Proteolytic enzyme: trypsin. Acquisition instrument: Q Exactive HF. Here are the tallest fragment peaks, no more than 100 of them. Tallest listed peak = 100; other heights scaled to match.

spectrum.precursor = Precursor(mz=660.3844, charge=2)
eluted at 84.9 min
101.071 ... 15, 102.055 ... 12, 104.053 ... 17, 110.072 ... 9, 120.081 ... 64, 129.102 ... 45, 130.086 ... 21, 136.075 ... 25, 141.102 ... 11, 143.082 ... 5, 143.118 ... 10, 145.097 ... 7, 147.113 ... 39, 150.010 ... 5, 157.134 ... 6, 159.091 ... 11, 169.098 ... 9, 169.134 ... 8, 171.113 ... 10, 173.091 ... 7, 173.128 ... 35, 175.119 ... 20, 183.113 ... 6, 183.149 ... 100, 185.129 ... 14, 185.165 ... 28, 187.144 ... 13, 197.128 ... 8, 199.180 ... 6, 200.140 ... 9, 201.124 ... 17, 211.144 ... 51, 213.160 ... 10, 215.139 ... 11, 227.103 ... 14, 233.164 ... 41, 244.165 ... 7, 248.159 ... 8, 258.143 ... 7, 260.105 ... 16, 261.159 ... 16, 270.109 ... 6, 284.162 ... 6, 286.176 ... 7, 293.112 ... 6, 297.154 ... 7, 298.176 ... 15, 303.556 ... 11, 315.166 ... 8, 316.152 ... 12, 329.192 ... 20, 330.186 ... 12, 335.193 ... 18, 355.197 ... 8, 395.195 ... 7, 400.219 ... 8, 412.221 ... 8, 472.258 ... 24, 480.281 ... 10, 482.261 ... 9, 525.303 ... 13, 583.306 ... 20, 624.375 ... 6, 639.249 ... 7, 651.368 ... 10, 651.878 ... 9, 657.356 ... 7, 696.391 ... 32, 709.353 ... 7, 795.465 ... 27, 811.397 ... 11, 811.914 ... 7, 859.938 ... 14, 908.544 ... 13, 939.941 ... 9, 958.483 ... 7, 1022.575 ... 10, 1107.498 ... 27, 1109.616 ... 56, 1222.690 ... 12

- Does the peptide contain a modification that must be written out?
  No reportable modification.

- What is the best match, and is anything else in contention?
  PLSNLVLTFSTK
Reliability: 0.99

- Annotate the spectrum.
  Imm-F (120.081) | y1-18 (129.102) | y1-17 (130.086) | y1 (147.113) | internal LS-28 (173.128) | internal LS-18 (183.113) | a2 (183.149) | internal LV-28 (185.165) | internal LT-28 (187.144) | internal LT-18 (197.128) | internal LS (201.124) | b2 (211.144) | internal LV (213.160) | internal LT (215.139) | y2 (248.159) | internal LSN-18 (297.154) | b3 (298.176) | internal LSN (315.166) | y3 (335.193) | b4-17 (395.195) | b4 (412.221) | y4 (482.261) | b5 (525.303) | y5 (583.306) | b6 (624.375) | precursor-18^2+ (651.368) | precursor-17^2+ (651.878) | y6 (696.391) | y7 (795.465) | y8 (908.544) | y9 (1022.575) | y10 (1109.616) | y11 (1222.690)